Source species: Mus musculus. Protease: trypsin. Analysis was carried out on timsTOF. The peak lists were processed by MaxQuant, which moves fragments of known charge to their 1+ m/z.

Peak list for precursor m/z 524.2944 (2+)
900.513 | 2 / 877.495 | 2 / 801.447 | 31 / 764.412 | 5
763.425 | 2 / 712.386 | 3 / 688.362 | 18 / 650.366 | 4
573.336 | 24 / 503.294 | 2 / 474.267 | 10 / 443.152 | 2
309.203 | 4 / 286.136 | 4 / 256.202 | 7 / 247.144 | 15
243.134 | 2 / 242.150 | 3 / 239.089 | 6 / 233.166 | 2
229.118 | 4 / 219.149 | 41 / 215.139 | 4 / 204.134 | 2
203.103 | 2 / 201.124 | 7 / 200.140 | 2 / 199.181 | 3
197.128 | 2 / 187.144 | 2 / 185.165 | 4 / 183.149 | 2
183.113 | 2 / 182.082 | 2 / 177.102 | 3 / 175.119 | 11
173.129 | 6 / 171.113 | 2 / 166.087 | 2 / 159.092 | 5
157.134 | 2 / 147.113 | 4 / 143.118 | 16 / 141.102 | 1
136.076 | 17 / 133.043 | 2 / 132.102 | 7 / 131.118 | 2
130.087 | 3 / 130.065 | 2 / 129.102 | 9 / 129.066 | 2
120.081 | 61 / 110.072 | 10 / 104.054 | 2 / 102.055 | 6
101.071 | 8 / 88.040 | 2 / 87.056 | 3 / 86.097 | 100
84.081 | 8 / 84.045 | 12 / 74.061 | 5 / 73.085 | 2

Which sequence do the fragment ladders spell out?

From precursor m/z 524.2944 and charge 2+, the neutral mass comes to 1046.574 Da.

For the y series, read from the C-terminus and start from water plus a proton (19.018):
y1 175.119: +156.101 = R
y? 474.267: +299.148 = perhaps L/I + W (order unknown)
y? 573.336: +99.069 = V
y? 688.362: +115.026 = D
y? 801.447: +113.085 = L/I
y? 900.513: +99.066 = V
MH+ exceeds the last y ion by 147.07, corresponding to F

Together the steps give FVLDV[299.148 Da]R, with each open stretch written as its mass. L = Leu or Ile.

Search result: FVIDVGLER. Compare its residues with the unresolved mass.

GLE accounts for the 299.148 gap (calc. 299.148).
Whole peptide: calculated 1046.576 Da, measured 1046.574.

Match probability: 99%
What each peak is: imm(L/I) 86.097; imm(F) 120.081; a2 219.149; y7 801.447; y5 573.336; y6 688.362; internal GL-CO 143.118; b2 247.144; imm(E-H2O) 84.045; y1 175.119; y4 474.267; internal ID-CO 201.124; imm(E) 102.055; internal LE-CO 215.139; internal ID 229.118; imm(D) 88.040; y8 900.513; internal GL 171.113; internal LE 243.134